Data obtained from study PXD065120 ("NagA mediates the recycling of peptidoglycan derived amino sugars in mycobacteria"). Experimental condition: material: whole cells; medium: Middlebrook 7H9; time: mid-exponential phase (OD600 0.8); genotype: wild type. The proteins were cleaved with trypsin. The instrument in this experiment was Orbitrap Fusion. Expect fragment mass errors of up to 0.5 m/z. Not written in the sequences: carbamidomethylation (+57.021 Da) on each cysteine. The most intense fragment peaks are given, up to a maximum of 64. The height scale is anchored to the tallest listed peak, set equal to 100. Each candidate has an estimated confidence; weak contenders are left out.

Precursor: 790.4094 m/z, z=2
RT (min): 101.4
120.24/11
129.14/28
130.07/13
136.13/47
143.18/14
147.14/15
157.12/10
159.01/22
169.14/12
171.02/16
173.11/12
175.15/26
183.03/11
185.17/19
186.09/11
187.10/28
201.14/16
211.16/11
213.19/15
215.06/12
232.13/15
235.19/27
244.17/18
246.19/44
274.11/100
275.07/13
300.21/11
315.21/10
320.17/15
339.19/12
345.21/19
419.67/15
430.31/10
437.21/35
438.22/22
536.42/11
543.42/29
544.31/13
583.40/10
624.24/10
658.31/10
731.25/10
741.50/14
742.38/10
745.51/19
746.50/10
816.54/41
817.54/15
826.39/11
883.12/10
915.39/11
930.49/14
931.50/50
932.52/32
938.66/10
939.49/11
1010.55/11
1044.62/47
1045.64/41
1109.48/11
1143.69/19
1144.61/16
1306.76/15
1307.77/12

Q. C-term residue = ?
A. Arginine, i.e. R.

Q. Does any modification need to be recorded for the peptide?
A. Negative.

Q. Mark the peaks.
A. 175.15 is y1; 232.13 is y2; 345.21 is y3; 543.42 is y5; 658.31 is y6; 745.51 is y7; 816.54 is y8; 931.50 is y9; 1044.62 is y10; 1143.69 is y11; 1306.76 is y12; 274.11 is b2; 437.21 is b3; 536.42 is b4; 157.12 is y1-H2O; 246.19 is a2; 136.13 is imm Y; 159.01 is imm W; 544.31 is y5 isotope; 746.50 is y7 isotope; 817.54 is y8 isotope; 932.52 is y9 isotope; 1144.61 is y11 isotope; 1307.77 is y12 isotope

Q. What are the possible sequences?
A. SWYVIDASDVVLGR, probability 0.99

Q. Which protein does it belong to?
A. Large ribosomal subunit protein uL13 (rplM, A0QSP8), residues 14 to 27.

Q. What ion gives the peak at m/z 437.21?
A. The peak at m/z 437.21 comes from b3, that is, the first 3 residues (SWY), charge 1+.